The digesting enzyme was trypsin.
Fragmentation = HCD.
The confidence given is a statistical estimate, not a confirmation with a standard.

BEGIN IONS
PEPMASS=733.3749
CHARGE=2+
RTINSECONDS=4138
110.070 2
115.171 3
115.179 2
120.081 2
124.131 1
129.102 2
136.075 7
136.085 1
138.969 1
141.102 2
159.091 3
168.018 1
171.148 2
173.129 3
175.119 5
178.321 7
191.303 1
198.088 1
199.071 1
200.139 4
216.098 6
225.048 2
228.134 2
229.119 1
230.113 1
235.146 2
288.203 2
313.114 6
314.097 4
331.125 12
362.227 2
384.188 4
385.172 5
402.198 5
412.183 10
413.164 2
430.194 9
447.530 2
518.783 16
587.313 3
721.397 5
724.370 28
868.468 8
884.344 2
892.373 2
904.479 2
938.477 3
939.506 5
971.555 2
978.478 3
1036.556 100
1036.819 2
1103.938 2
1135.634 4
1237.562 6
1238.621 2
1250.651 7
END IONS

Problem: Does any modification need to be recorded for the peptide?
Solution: Negative.

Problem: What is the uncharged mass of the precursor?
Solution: 1464.735 Da. Working: subtract the proton mass 1.00728 from the m/z, then multiply by 2.

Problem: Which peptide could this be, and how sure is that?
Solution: QSDVPAFSQAFIR
Posterior probability: 99%

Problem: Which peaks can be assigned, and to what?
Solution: 120.081 (imm(F)) | 175.119 (y1+) | 198.088 (b2-H2O+) | 199.071 (b2-NH3+) | 216.098 (b2+) | 288.203 (y2+) | 313.114 (b3-H2O+) | 314.097 (b3-NH3+) | 331.125 (b3+) | 402.198 (a4+) | 412.183 (b4-H2O+) | 413.164 (b4-NH3+) | 430.194 (b4+) | 518.783 (y9++) | 721.397 (y6+) | 724.370 (parent-H2O++) | 868.468 (y7+) | 939.506 (y8+) | 1036.556 (y9+) | 1135.634 (y10+) | 1250.651 (y11+)

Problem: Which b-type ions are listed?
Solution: b2, b3 and b4.

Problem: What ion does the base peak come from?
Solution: The signal at m/z 1036.556 is annotated y9+: the last 9 residues (PAFSQAFIR), charge 1+.